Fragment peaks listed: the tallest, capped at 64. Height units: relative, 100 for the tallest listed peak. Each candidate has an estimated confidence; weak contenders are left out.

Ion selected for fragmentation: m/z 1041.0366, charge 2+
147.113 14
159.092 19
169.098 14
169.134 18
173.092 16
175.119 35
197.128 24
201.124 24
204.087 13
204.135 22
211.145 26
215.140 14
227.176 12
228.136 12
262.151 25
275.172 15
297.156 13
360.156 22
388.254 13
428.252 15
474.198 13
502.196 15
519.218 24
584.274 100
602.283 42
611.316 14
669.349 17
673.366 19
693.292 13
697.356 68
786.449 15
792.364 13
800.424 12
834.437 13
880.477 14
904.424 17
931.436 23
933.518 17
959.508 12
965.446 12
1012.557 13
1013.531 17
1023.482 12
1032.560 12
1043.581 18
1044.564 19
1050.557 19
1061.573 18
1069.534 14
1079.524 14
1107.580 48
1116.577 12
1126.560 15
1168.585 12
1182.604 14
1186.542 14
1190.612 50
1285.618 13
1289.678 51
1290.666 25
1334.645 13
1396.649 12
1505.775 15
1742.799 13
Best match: NTVLC[Trioxidation]NVVEQFLQADLAR 85%
Mods: trioxidation on C5 | Formula: C88H145N25O31S | Calculated monoisotopic mass: 2080.0259 Da | Precursor error: +15.7 ppm | Matched intensity: 23% | Backbone bonds with an ion: 9 of 17 | Protein: E3 ubiquitin/ISG15 ligase TRIM25 (TRIM25, Q14258) | Measured neutral mass: 2080.059 Da
Assignments: 175.119 is y1 | 673.366 is y6 | 786.449 is y7 | 933.518 is y8 | 1061.573 is y9 | 1190.612 is y10 | 1289.678 is y11 | 428.252 is b4 | 693.292 is b6 | 792.364 is b7 | 1043.581 is y9-H2O | 1044.564 is y9-NH3 | 297.156 is b3-H2O

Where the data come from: Taxon: Homo sapiens. Sample conditions: strain: HEK293T; material: cells; genotype: overexpression of Flag-tagged human RIPK1; treatment: anti-Flag pull-down of Flag-RIPK1; extract: anti-Flag immunoprecipitate, in-gel tryptic digest. Proteins were digested with trypsin. Mass spectrometer Orbitrap Fusion, fragmentation HCD.